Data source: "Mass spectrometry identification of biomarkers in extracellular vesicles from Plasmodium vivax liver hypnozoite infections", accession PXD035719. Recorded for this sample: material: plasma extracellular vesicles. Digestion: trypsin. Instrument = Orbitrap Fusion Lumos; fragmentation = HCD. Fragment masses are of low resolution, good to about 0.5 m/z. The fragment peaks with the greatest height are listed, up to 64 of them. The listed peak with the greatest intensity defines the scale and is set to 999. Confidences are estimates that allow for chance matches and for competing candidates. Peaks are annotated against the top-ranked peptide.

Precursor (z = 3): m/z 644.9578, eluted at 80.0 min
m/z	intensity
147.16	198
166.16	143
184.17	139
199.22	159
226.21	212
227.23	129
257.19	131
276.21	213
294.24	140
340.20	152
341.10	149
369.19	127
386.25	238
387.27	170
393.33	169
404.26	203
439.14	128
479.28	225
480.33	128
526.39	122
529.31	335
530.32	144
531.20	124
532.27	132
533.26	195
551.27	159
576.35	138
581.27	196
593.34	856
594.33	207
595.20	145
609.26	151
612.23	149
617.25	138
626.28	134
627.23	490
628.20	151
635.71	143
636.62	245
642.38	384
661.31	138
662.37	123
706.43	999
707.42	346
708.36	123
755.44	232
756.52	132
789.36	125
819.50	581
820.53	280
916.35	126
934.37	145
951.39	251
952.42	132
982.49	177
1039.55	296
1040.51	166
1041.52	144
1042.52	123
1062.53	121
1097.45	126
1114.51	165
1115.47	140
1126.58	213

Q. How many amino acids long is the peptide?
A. It has 17 residues.

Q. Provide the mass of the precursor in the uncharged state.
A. 1931.852 Da [(m/z − 1.00728) × 3].

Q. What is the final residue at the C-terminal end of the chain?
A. Lysine, symbol K.

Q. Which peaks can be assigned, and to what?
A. y1 +K (147.16), y2 +M[Oxidation] (294.24), y4 +NA (479.28), y5 +N (593.34), y6 +L (706.43), y7 +L (819.50), y8 +Y (982.49), y9 +G (1039.55), y10 +S (1126.58), b4 (404.26), b5 +F (551.27), b9 (951.39), b10 +Y (1114.51), b5-H2O (533.26), b6-H2O (661.31), b7-H2O (789.36), y2-H2O or b5++ (276.21), y5 iso1 (594.33), y6 iso1 (707.42), b9 iso1 (952.42), y9 iso1 (1040.51), b10 iso1 (1115.47)

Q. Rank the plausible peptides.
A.
#1 ENGCFQQSGYLLNNAM[Oxidation]K - secure, 99%